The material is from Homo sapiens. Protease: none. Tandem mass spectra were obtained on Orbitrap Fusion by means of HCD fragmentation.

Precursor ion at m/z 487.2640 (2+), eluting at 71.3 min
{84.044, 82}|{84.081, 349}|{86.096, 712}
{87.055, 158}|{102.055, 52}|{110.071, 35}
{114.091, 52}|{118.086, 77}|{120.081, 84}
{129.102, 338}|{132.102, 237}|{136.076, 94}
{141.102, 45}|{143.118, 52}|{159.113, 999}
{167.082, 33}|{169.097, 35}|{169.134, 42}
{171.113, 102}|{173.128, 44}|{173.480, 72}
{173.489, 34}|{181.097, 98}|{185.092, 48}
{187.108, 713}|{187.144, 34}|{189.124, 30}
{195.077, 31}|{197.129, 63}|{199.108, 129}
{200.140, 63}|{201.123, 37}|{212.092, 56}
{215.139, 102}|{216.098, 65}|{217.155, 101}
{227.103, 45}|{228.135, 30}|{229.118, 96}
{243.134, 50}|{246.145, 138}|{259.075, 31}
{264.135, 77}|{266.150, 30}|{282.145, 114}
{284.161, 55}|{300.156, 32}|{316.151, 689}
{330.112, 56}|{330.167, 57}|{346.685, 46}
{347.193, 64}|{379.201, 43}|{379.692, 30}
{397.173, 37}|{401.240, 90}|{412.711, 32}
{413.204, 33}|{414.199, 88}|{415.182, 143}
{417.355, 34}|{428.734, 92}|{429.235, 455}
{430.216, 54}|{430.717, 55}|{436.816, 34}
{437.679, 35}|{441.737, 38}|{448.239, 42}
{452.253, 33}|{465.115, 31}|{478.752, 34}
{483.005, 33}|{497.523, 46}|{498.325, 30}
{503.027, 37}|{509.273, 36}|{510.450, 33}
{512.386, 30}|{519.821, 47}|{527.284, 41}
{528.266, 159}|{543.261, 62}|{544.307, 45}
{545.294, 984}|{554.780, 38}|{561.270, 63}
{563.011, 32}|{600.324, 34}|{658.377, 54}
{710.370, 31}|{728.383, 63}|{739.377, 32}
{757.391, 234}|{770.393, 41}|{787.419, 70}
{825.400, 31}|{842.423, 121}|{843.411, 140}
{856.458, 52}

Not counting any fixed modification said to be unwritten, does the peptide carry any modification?
No reportable modification.

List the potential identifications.
SVEIPTTNL 99%

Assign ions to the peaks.
84.044 -> immonium E-H2O, 86.096 -> immonium L/I, 87.055 -> immonium N, 102.055 -> immonium E, 114.091 -> y1-H2O, 132.102 -> y1, 159.113 -> a2, 169.097 -> b2-H2O, 171.113 -> internal PT-CO, 181.097 -> internal PT-H2O, 187.108 -> b2, 199.108 -> internal PT, 215.139 -> internal EI-CO, 216.098 -> internal TN, 228.135 -> y2-H2O, 229.118 -> y2-NH3, 243.134 -> internal EI, 246.145 -> y2, 282.145 -> internal PTT-H2O, 300.156 -> internal PTT, 316.151 -> b3, 330.167 -> y3-NH3, 347.193 -> y3, 401.240 -> a4, 414.199 -> internal PTTN, 429.235 -> b4, 448.239 -> y4, 478.752 -> p-NH3++, 527.284 -> y5-H2O, 528.266 -> y5-NH3, 545.294 -> y5, 658.377 -> y6, 710.370 -> b7-H2O, 728.383 -> b7, 770.393 -> y7-NH3, 787.419 -> y7, 825.400 -> b8-NH3, 842.423 -> b8

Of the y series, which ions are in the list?
y1, y2, y3, y4, y5, y6 and y7.

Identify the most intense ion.
The peak at m/z 159.113 is a2: the first 2 residues (SV), charge 1+, minus CO.

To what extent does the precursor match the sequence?
Referenced to the computed m/z of 487.2637, the error is +0.7 ppm.

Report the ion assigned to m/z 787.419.
You are looking at y7 at m/z 787.419, which corresponds to the last 7 residues (EIPTTNL), charge 1+.